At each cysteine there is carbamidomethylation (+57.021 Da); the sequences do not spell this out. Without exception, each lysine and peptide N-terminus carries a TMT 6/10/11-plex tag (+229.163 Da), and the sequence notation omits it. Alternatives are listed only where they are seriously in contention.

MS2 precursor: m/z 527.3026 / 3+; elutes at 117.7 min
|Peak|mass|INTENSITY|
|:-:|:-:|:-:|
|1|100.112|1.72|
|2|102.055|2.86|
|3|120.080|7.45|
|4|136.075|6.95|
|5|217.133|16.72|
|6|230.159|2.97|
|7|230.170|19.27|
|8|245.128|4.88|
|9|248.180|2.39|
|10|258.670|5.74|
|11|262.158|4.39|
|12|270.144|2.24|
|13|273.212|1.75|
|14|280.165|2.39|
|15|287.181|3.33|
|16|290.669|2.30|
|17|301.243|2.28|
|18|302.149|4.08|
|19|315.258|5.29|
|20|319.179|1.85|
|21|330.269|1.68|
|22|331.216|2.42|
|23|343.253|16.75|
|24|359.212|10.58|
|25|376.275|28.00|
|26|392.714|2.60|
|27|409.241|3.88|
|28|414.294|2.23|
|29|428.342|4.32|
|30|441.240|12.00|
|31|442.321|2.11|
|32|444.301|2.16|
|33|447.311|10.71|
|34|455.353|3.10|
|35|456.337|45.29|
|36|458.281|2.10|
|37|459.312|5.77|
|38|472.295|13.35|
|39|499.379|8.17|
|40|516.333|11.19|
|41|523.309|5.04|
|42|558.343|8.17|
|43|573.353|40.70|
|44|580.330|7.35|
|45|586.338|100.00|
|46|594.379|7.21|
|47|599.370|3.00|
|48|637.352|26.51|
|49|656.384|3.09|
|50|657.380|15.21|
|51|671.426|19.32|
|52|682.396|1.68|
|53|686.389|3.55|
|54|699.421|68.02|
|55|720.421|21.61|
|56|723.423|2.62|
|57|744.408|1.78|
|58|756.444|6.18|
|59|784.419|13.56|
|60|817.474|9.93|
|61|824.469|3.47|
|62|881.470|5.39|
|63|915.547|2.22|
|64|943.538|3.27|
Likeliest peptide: ELNLPFGGM(ox)K (0.99)
Precursor error: +0.9 ppm
Matched intensity: 75%
Bond coverage: 9 of 9
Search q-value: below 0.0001
Stretches of unproven order: none
Marked peaks: 102.055: imm. E; 120.080: imm. F; 217.133: internal-PF-28; 230.159: y2-64(2+); 230.170: intact tag; 245.128: internal-PF; 258.670: y3-64(2+); 262.158: y2(2+); 287.181: y4-64(2+); 290.669: y3(2+); 302.149: internal-PFG; 319.179: y4(2+); 331.216: a1; 359.212: b1; 376.275: y1; 392.714: y5(2+); 409.241: y6-64(2+); 441.240: y6(2+); 444.301: a2; 459.312: y2-64; 472.295: b2; 516.333: y3-64; 523.309: y2; 558.343: a3; 573.353: y4-64; 580.330: y3; 586.338: b3; 637.352: y4; 671.426: a4; 682.396: b4-17; 699.421: b4; 720.421: y5-64; 784.419: y5; 817.474: y6-64; 881.470: y6; 915.547: a6; 943.538: b6

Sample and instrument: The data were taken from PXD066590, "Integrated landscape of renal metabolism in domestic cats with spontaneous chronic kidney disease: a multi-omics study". In terms of species, the sample is from Felis catus. Protease for the digest: trypsin. Measurements were performed with Orbitrap Fusion Lumos as the instrument.